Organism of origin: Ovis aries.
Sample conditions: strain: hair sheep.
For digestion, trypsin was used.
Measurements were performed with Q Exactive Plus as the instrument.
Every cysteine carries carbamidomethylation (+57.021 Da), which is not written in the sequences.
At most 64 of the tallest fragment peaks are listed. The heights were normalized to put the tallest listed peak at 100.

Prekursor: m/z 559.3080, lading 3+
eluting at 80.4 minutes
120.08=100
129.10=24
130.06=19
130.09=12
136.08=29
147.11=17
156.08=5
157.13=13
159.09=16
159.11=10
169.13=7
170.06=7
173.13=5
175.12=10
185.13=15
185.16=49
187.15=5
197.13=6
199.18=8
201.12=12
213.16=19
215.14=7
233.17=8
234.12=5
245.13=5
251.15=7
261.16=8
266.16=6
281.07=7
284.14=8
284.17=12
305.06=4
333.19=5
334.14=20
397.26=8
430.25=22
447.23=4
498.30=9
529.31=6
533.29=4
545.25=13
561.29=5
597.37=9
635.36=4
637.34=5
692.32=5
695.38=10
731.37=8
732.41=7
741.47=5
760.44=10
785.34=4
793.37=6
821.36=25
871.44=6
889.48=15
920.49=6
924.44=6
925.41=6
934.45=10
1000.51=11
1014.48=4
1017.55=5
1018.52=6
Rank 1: VIADFLQEYVTLHK - very high
Modifications: none
Chemical formula: C79H122N18O22
Calculated monoisotopic mass: 1674.8981 Da
Mass error: +2.4 ppm
Cleavages seen: 9 of 13
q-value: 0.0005
Residues the ladder does not order: V1-I2, A3-L6
Matched peaks: {"120.08": "imm F", "129.10": "y1-H2O", "130.09": "y1-NH3", "136.08": "imm Y", "147.11": "y1", "157.13": "int IA-CO", "173.13": "int VT-CO", "185.13": "int IA", "185.16": "a2", "187.15": "int TL-CO", "197.13": "int TL-H2O", "201.12": "int VT", "213.16": "b2", "215.14": "int TL", "233.17": "int FL-CO", "251.15": "int LH", "261.16": "int FL", "266.16": "y2-H2O", "284.17": "y2", "334.14": "int ADF", "397.26": "y3", "498.30": "y4", "597.37": "y5", "760.44": "y6", "889.48": "y7", "1000.51": "y8-NH3", "1017.55": "y8"}